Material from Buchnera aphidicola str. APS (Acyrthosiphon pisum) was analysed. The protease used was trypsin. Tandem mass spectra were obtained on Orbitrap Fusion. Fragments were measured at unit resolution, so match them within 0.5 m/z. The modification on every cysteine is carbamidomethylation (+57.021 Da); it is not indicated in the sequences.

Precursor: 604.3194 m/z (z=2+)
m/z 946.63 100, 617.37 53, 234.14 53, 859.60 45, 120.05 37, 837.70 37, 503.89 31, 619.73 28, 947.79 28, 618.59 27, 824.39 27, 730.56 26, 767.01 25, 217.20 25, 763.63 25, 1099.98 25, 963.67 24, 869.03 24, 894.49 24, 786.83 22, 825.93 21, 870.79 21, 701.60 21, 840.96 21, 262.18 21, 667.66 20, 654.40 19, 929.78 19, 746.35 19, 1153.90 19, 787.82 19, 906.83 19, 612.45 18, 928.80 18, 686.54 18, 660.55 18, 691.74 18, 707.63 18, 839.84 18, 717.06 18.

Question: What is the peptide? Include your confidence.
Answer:
  NFSEIIEVTR | 99%

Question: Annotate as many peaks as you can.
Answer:
946.63  y8
617.37  y5
234.14  a2
859.60  y7
120.05  F immonium
947.79  y8 iso1
730.56  y6
262.18  b2

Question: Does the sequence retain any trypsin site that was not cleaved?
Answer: No missed cleavages.